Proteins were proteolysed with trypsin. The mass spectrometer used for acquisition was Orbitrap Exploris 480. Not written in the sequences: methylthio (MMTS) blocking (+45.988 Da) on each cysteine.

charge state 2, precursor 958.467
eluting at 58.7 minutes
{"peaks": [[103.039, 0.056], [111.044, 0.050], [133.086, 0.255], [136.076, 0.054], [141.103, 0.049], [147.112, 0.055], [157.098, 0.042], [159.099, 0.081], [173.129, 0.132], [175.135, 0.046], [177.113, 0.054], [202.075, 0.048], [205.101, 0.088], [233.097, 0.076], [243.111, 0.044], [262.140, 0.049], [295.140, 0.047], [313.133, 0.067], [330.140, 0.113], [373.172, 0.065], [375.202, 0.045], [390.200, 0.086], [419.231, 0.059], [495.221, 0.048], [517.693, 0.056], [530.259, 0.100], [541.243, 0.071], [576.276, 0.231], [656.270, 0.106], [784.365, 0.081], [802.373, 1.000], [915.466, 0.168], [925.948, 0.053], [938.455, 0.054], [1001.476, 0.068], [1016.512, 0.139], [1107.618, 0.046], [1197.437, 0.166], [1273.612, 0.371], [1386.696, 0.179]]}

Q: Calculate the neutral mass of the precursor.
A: 1914.919 Da, i.e. (m/z − 1.00728) × 2.

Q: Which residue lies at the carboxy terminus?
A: Lysine, i.e. K.

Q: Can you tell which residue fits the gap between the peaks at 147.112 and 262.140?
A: The gap equals 115.028 and corresponds to aspartate (D), which has a residue mass of 115.027.

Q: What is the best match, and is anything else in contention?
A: SLSNQIEQTLPEWQDK - good

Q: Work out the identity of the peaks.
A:
- 147.112: y1
- 173.129: a2
- 243.111: internal-NQ
- 262.140: y2
- 330.140: internal-SNQ
- 373.172: y3-NH3
- 390.200: y3
- 530.259: b5
- 541.243: internal-PEWQ
- 576.276: y4
- 656.270: internal-PEWQD
- 784.365: y6-H2O
- 802.373: y6
- 915.466: y7
- 1001.476: b9
- 1016.512: y8
- 1273.612: y10
- 1386.696: y11